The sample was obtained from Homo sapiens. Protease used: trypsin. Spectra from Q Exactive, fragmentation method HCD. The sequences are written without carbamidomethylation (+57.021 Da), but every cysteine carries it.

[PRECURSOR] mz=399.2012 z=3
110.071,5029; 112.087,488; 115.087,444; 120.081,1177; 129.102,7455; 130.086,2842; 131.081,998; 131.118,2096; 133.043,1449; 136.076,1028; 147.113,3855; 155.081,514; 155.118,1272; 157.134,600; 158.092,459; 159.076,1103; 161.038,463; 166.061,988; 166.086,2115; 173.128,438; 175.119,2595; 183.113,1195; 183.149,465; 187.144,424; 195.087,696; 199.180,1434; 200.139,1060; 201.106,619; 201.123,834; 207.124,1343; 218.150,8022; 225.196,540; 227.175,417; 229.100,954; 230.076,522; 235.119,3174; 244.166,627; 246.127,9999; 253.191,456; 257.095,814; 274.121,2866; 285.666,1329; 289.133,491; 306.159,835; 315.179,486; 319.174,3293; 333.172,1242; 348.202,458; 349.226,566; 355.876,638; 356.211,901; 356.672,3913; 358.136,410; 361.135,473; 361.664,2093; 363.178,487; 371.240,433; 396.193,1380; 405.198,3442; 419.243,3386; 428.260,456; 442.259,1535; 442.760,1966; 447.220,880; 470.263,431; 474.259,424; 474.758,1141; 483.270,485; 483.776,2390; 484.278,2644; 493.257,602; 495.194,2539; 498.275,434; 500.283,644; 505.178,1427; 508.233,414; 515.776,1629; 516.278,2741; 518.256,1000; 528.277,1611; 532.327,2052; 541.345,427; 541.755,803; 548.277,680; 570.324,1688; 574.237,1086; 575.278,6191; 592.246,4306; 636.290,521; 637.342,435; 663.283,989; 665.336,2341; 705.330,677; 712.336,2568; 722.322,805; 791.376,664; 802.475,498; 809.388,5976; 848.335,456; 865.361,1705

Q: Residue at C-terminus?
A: Residue: lysine (K).

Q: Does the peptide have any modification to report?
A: No, nothing to report.

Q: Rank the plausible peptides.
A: ICLPHGAGGDAK (high)

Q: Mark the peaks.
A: immonium H (110.071), y1-18 (129.102), y1-17 (130.086), immonium C(cam) (133.043), y1 (147.113), y2-18 (200.139), y2-17 (201.123), y2 (218.150), int(GGD) (230.076), a2 (246.127), b2 (274.121), int(LPH) (348.202), y8^2 (356.672), int(PHGA) (363.178), y9-18^2 (396.193), y9^2 (405.198), y5 (447.220), int(CLPH) (508.233), y6 (518.256), y11^2 (541.755), y7 (575.278), y8 (712.336), y9-18 (791.376), y9 (809.388)